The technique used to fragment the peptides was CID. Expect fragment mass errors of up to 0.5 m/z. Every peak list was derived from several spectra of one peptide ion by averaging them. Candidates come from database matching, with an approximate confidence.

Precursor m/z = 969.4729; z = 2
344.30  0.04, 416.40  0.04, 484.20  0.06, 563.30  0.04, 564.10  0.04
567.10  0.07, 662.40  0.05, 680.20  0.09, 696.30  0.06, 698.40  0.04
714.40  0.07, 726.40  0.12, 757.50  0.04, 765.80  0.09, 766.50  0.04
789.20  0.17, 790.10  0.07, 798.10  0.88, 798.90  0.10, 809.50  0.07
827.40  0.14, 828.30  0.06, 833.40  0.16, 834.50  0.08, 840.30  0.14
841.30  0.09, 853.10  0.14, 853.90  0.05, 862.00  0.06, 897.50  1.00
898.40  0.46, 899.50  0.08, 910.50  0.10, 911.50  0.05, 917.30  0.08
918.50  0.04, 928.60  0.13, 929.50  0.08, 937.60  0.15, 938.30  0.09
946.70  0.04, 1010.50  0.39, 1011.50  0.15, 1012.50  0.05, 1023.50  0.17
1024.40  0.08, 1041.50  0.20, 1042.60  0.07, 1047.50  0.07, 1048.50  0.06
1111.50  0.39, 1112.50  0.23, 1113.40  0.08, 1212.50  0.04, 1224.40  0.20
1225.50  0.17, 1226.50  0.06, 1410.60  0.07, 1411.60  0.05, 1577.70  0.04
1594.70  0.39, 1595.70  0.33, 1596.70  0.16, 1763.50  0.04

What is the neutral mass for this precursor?
Using (m/z − 1.00728) × 2, the mass is 1936.931 Da.

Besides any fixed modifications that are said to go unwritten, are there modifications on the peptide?
Yes. Modification(s): oxidation on M15.

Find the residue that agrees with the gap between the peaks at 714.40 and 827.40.
The difference is 113.00, which corresponds to leucine or isoleucine (L/I), residue mass 113.08.

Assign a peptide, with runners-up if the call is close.
SGAQPSGELTIGNYM[Oxidation]GALR
Estimated confidence: 99%
Also possible: none close

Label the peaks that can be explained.
b4: 344.30
y4: 416.40
y5: 563.30
b7-H2O: 567.10
b8-H2O: 696.30
b8: 714.40
y6: 726.40
y15 2+: 798.10
b9-H2O: 809.50
b9: 827.40
b9 isotope: 828.30
y7: 840.30
y7 isotope: 841.30
y16-H2O 2+: 853.10
y16 2+: 862.00
y8: 897.50
y8 isotope: 898.40
b10-H2O: 910.50
b10: 928.60
b10 isotope: 929.50
y9: 1010.50
y9 isotope: 1011.50
b11-H2O: 1023.50
b11-H2O isotope: 1024.40
b11: 1041.50
b11 isotope: 1042.60
y10: 1111.50
y10 isotope: 1112.50
b13: 1212.50
y11: 1224.40
y11 isotope: 1225.50
y13: 1410.60
y13 isotope: 1411.60
y15-NH3: 1577.70
y15: 1594.70
y15 isotope: 1595.70